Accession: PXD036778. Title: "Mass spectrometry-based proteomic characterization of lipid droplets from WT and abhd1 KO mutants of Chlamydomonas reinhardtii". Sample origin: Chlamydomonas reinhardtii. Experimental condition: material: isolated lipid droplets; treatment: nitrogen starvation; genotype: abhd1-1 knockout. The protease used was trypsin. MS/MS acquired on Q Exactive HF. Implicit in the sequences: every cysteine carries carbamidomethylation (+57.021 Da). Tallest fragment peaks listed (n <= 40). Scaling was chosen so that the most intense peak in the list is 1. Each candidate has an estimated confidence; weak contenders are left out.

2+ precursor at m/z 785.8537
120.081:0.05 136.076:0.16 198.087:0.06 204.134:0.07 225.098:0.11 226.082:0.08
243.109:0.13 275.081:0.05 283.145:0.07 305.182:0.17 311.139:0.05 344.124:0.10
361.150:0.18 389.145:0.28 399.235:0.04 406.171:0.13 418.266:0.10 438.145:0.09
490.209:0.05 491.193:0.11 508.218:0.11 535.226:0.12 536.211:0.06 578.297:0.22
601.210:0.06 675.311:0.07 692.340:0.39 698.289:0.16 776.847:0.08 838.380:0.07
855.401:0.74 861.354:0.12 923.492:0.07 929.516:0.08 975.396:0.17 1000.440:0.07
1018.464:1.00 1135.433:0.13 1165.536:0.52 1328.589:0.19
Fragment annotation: y2+ +GK = 204.134, y3+ +T = 305.182, y4+ +L = 418.266, y5+ +C = 578.297, y6+ +N = 692.340, y7+ +Y = 855.401, y8+ +Y = 1018.464, y9+ +F = 1165.536, y10+ +Y = 1328.589, b2+ +QN = 243.109, b3+ +Y = 406.171, y6-NH3+ = 675.311, y7-NH3+ = 838.380, b2-H2O+ = 225.098, b2-NH3+ = 226.082, b3-NH3+ = 389.145, b4-H2O+ = 535.226, b4-NH3+ = 536.211, b5-H2O+ = 698.289, b6-H2O+ = 861.354, b7-H2O+ = 975.396, b8-H2O+ = 1135.433, precursor-H2O++ = 776.847, internal NC = 275.081, internal YF-CO = 283.145, internal YF = 311.139, internal YNC = 438.145, internal YYNC = 601.210, imm F = 120.081, imm Y = 136.076
Candidate: QNYFYYNCLTGK (confidence 99%)
Mods: only the fixed ones; Formula: C72H99N17O21S; Calculated mass: 1569.6922 Da; Bond coverage: 9 of 11; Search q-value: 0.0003; Species: Chlamydomonas reinhardtii; Residues the ladder does not order: Q1-N2, G11-K12